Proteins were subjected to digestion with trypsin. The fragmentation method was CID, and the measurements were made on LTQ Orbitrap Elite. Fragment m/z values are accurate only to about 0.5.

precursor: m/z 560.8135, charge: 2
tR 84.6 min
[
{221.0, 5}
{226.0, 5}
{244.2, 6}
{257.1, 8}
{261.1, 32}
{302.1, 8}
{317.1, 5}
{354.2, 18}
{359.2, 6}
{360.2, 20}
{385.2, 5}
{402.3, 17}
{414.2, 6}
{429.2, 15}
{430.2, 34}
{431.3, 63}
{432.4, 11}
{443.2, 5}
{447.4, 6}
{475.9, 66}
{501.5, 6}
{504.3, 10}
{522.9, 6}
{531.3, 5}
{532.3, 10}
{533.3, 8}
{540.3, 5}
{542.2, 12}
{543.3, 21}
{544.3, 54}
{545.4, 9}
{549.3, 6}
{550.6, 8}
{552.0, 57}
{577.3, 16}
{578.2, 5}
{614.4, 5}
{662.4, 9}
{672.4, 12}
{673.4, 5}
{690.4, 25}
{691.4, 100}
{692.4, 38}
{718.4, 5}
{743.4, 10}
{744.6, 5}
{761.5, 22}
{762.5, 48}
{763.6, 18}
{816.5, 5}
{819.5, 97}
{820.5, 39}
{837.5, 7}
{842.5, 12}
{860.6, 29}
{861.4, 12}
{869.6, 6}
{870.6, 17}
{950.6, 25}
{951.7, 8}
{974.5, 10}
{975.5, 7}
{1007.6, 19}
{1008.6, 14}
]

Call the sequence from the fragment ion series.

At charge 2+, a precursor m/z of 560.8135 gives a neutral mass of 1119.612 Da.

Reading from the C-terminal end, the y series starts at water plus a proton (19.018):
y2 261.1: +242.1 = perhaps E + L/I, or K/Q + N (order unknown)
y3 360.2: +99.1 = V
y4 431.3: +71.1 = A
y5 544.3: +113.0 = L/I
y6 691.4: +147.1 = F
y7 762.5: +71.1 = A
y8 819.5: +57.0 = G
y9 950.6: +131.1 = M
y10 1007.6: +57.0 = G
Mass difference, last y ion to MH+: 113.0 = L/I

Starting from a proton (1.007), the b series reads from the N-terminus:
b(n) 302.1: +301.1 = perhaps D + W (order unknown)
b(n) 359.2: +57.1 = G
b(n) 430.2: +71.0 = A
b(n) 577.3: +147.1 = F
b(n) 690.4: +113.1 = L/I
b(n) 761.5: +71.1 = A
b(n) 860.6: +99.1 = V
b(n) 974.5: +113.9 = N
Gap between the last b ion and the whole peptide (MH+, less water): 128.1 = K/Q

The peptide in the match is LGMGAFLAVNK, at 1119.611 Da by calculation. These steps cannot tell L from I or K from Q.

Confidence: near certain, 99%
Peaks accounted for:
* 261.1 = y2
* 360.2 = y3
* 431.3 = y4
* 544.3 = y5
* 691.4 = y6
* 762.5 = y7
* 819.5 = y8
* 950.6 = y9
* 475.9 = y9²⁺
* 1007.6 = y10
* 504.3 = y10²⁺
* 302.1 = b3
* 359.2 = b4
* 430.2 = b5
* 577.3 = b6
* 690.4 = b7
* 761.5 = b8
* 860.6 = b9
* 974.5 = b10
* 244.2 = y2-NH3
* 414.2 = y4-NH3
* 672.4 = b7-H2O
* 743.4 = b8-H2O
* 842.5 = b9-H2O
* 402.3 = a5
* 549.3 = a6
* 662.4 = a7
* 552.0 = p-H2O²⁺
* 432.4 = y4 13C
* 545.4 = y5 13C
* 578.2 = b6 13C
* 673.4 = b7-H2O 13C
* 692.4 = y6 13C
* 744.6 = b8-H2O 13C
* 763.6 = y7 13C
* 820.5 = y8 13C
* 861.4 = b9 13C
* 951.7 = y9 13C
* 975.5 = b10 13C
* 1008.6 = y10 13C